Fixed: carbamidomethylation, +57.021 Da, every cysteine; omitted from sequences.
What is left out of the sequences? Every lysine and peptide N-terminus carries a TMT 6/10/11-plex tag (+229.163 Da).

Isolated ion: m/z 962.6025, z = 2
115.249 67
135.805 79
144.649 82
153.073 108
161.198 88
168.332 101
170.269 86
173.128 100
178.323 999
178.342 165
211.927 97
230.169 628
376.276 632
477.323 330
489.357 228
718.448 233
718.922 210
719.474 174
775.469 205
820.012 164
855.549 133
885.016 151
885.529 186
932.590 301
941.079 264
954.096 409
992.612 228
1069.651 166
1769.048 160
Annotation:
y1	376.276
whole tag	230.169
parent-NH3(2+)	954.096
y6	932.590
y2	489.357
b5	992.612
y7	1069.651
b4	855.549
Suggested sequence: GPNKHTLTQIK 90%
Mods: only the fixed ones
Formula: C78[13C]12H153N20[15N]3O22
Theoretical neutral mass: 1923.1874 Da
Error: +1.6 ppm
Share of listed intensity explained: 40%
Cleavages seen: 4 of 10
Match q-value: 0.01
Protein's organism: Homo sapiens
Residues the ladder does not order: G1-K4, T6-Q9

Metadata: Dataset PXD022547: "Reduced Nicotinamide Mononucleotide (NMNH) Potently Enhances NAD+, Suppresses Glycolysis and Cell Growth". Sample from Homo sapiens. Experimental condition: material: cultured cells. Digestion protease: trypsin. Recorded with HCD fragmentation (instrument: Orbitrap Fusion Lumos).